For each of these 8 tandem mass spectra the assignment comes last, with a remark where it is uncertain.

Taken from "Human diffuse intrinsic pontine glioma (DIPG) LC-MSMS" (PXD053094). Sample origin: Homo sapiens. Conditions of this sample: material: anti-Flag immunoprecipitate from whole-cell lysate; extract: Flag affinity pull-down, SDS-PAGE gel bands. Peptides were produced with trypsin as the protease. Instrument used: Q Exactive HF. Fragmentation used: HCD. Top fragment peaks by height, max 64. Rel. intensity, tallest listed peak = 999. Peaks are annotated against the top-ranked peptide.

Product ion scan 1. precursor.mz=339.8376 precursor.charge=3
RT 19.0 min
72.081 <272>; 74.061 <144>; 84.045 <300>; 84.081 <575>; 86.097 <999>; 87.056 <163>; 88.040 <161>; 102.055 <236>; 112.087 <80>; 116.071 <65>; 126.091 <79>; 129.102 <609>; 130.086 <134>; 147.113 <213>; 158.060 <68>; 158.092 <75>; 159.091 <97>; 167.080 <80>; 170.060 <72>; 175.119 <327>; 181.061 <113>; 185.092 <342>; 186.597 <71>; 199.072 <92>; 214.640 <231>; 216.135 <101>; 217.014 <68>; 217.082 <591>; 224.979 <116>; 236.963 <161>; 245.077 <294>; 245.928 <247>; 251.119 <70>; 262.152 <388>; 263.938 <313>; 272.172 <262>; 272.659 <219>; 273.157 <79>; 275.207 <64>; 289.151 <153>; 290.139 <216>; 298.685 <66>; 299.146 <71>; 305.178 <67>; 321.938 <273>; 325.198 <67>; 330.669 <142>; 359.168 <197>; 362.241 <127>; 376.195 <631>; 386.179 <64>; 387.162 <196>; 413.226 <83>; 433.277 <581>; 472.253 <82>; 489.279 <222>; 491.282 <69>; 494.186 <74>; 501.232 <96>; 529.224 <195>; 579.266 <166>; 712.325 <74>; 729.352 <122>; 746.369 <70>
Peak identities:
y1 +R 175.12
y3 +SN 376.20
b2 +DE 245.08
y1-NH3 158.09
y3-NH3 359.17
a1 88.04
a2 217.08
internal NASN 387.16
imm(V) 72.08
imm(E-H2O) 84.05
imm(L/I) 86.10
imm(N) 87.06
imm(E) 102.06
imm(R-NH3) 112.09
Rank 1: DEIVNASNR - leaning
Observed mass: 1016.491 Da

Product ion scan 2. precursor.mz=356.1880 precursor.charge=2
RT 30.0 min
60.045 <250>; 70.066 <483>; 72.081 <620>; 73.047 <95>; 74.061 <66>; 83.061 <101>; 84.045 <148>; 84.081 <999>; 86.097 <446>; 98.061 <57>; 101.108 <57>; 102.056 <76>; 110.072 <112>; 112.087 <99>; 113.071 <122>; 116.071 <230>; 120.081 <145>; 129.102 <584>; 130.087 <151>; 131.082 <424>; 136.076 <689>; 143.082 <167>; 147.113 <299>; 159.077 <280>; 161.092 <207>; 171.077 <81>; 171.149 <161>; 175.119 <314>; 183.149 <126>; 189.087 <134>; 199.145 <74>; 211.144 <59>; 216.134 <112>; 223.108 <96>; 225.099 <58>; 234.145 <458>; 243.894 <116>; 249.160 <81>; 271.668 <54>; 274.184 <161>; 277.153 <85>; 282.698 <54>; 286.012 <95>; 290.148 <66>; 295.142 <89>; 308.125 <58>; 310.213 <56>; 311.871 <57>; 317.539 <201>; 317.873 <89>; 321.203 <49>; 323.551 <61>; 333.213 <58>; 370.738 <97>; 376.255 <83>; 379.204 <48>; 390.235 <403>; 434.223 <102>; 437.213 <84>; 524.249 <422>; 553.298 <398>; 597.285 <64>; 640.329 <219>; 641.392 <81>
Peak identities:
y1 +K 147.11
y2 +S 234.15
y3 +V 333.21
y4 +G 390.24
y5 +Y 553.30
y5(2+) 277.15
y6 +S 640.33
b2 +AS 159.08
y1-H2O 129.10
y1-NH3 130.09
y2-H2O 216.13
a2 131.08
internal SYG 308.13
imm(S) 60.05
imm(V) 72.08
imm(K-NH3) 84.08
imm(K) 101.11
imm(Y) 136.08
Rank 1: ASYGVSK - fairly confident
Modified residues: none | Protein match: Heterogeneous nuclear ribonucleoprotein U (HNRNPU, Q00839) | Taxon: Homo sapiens | Observed mass: 710.361 Da

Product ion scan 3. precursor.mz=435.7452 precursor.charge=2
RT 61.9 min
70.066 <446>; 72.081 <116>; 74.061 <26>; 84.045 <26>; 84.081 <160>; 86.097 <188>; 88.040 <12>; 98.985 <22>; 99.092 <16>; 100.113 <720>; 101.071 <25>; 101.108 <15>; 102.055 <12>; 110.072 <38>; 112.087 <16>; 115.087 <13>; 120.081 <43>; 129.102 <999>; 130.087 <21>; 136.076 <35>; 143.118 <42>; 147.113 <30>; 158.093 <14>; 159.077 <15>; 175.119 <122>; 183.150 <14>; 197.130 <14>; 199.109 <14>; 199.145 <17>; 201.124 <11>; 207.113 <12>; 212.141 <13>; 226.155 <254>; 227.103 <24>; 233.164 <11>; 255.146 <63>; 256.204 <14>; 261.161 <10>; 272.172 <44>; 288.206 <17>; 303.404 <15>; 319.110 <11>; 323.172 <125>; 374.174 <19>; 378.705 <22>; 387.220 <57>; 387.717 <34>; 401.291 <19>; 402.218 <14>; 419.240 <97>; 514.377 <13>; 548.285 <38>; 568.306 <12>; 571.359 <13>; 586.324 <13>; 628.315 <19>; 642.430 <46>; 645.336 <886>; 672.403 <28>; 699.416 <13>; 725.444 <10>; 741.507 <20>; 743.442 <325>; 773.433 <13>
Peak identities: nothing assigned
Rank 1: unassigned
Observed mass: 869.476 Da

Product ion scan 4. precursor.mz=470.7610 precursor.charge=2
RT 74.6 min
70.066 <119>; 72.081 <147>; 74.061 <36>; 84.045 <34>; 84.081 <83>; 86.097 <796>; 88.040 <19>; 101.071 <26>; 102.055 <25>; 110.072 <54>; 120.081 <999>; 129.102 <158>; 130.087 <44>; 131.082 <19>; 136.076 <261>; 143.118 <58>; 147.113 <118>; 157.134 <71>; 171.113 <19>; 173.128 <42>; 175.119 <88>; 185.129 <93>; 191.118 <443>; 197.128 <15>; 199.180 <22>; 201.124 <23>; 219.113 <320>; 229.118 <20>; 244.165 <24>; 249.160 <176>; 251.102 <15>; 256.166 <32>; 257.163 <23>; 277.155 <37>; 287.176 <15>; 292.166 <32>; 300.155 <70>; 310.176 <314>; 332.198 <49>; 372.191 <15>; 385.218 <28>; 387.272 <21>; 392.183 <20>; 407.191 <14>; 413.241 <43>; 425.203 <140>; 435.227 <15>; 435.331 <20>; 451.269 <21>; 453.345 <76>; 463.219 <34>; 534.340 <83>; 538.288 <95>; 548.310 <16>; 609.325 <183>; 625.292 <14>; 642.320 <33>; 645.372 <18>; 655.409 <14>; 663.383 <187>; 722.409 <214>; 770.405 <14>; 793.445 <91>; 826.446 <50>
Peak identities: nothing assigned
Rank 1: not identified
Observed mass: 939.507 Da

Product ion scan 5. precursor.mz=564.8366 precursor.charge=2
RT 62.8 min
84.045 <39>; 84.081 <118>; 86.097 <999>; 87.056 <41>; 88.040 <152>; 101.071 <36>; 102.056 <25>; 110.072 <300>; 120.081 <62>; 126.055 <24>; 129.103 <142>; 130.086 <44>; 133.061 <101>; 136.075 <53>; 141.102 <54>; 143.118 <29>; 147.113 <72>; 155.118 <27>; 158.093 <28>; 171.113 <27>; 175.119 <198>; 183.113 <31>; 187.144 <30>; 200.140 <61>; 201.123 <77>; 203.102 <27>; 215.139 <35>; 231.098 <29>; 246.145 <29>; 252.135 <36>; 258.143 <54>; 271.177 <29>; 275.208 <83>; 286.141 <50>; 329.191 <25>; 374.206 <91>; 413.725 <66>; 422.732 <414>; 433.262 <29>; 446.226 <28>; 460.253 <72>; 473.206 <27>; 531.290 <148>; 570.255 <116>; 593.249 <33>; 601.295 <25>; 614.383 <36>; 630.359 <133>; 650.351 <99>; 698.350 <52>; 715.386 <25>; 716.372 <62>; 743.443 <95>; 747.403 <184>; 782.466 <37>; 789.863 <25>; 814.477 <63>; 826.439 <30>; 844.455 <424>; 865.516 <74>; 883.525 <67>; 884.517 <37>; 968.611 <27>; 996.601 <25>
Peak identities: nothing assigned
Rank 1: unknown
Observed mass: 1127.659 Da

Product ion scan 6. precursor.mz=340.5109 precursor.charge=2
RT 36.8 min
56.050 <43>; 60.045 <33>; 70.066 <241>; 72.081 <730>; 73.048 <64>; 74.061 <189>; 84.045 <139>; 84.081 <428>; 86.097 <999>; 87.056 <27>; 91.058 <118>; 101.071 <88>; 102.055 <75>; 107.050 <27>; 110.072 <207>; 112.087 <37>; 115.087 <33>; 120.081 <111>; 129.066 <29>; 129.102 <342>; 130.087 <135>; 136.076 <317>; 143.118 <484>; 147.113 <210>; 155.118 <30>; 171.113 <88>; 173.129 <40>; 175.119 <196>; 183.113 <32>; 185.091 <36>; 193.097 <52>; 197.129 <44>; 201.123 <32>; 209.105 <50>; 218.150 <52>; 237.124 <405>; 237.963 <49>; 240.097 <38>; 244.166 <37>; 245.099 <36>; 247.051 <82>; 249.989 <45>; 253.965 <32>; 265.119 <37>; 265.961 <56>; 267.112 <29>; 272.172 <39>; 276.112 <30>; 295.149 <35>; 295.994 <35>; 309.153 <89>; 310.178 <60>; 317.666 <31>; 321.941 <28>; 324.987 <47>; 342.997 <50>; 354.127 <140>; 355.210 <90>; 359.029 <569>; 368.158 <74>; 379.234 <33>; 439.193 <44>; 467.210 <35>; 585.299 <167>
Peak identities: nothing assigned
Rank 1: unidentified
Observed mass: 679.007 Da

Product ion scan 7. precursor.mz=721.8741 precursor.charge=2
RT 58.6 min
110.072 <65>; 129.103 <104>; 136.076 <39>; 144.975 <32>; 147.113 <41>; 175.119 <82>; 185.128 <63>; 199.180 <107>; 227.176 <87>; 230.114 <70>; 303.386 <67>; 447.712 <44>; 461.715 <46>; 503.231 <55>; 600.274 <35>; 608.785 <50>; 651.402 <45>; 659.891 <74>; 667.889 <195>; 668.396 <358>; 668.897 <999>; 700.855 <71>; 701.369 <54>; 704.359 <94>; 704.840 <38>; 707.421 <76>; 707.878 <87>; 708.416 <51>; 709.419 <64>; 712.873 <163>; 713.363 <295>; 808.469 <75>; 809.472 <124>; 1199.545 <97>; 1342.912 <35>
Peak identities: nothing assigned
Rank 1: not identified
Observed mass: 1441.734 Da

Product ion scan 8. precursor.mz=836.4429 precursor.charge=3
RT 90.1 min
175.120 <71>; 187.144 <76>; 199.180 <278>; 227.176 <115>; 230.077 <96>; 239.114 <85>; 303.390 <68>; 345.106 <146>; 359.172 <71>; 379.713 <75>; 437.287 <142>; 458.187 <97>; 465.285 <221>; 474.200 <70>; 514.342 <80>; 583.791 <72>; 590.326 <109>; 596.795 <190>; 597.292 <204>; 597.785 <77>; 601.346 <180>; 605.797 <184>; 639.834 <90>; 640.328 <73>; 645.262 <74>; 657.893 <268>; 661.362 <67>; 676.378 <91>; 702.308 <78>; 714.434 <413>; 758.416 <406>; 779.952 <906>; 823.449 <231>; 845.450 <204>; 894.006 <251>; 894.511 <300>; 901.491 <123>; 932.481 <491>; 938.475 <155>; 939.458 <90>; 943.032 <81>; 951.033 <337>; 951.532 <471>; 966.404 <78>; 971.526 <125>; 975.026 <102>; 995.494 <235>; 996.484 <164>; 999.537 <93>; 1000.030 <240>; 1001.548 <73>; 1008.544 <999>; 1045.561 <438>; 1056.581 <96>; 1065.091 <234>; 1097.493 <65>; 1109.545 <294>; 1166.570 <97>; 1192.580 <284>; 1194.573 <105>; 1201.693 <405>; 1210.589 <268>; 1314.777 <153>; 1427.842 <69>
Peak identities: nothing assigned
Rank 1: unidentified
Observed mass: 2506.307 Da